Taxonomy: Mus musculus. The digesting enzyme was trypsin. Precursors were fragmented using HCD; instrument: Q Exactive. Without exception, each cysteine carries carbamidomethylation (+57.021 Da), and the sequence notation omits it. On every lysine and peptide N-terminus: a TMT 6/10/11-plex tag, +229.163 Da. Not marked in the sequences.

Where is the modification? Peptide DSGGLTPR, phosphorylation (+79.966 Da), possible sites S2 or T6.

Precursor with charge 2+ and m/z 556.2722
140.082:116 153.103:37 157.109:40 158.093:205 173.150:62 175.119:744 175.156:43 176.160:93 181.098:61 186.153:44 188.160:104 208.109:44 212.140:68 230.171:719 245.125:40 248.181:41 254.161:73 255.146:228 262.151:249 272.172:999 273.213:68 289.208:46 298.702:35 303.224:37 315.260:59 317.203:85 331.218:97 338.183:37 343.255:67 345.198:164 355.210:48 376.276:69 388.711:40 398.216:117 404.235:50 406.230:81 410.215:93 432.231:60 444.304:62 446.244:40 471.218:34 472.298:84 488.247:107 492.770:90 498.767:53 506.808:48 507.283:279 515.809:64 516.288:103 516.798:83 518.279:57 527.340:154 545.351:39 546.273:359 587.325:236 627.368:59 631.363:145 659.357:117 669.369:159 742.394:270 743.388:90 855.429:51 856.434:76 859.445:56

When tested against b(2) at 432.231, b(4) at 546.273 and b(5) at 659.357, the placement at T6 holds and the placement at S2 does not. Localized to T6: DSGGLT[Phospho]PR.

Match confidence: 99%
Fragment ions:
| m/z | ion |
|---|---|
| 157.11 | y(1)-H2O |
| 158.09 | y(1)-NH3 |
| 175.12 | y(1) |
| 230.17 | tag ion |
| 254.16 | y(2)-H2O |
| 255.15 | y(2)-NH3 |
| 272.17 | y(2) |
| 317.20 | a(1) |
| 345.20 | b(1) |
| 355.21 | y(3)-H3PO4 |
| 404.24 | a(2) |
| 432.23 | b(2) |
| 507.28 | prec-H3PO4 2+ |
| 518.28 | a(4) |
| 546.27 | b(4) |
| 631.36 | a(5) |
| 659.36 | b(5) |
| 669.37 | y(7)-H3PO4 |
| 742.39 | b(6)-H3PO4 |